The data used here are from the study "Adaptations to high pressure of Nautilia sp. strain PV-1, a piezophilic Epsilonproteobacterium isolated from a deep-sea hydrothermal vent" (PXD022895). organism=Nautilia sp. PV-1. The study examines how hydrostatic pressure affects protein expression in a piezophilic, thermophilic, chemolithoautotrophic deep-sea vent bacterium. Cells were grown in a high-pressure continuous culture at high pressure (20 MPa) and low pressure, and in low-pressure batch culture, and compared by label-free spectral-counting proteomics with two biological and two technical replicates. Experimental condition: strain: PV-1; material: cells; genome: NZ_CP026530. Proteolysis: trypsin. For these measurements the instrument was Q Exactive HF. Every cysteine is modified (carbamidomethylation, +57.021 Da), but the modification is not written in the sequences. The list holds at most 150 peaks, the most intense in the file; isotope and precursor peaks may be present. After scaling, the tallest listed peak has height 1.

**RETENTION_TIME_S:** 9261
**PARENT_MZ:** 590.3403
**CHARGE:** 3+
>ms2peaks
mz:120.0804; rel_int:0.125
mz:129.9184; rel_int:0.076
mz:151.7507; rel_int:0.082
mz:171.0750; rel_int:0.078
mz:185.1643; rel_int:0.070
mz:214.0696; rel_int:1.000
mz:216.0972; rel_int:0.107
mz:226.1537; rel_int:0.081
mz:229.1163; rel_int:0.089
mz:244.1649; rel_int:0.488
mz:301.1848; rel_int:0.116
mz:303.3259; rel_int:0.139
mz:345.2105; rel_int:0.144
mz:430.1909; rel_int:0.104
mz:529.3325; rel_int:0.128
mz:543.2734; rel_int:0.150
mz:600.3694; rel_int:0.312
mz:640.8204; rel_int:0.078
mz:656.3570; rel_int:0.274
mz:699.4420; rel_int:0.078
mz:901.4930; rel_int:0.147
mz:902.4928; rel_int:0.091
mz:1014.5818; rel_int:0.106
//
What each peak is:
y2 +PK: 244.1649
y3 +T: 345.2105
y5 +AL: 529.3325
y6 +A: 600.3694
y7 +V: 699.4420
y9 +DS: 901.4930
y10 +I: 1014.5818
b3 +SGA: 216.0972
b5 +VD: 430.1909
b6 +I: 543.2734
b7 +I: 656.3570
y2-H2O: 226.1537
int DI: 229.1163
y9+i: 902.4928
Assignment: SGAVDIIVIDSVAALTPK - confident
Modifications: none
Theoretical neutral mass: 1767.9982 Da
Intensity explained: 57%
Bonds covered: 11 of 17
From protein: Protein RecA (recA, B9L7U2)
Order taken from the database: S1-A3, V4-D5, D10-S11, A14-L15, P17-K18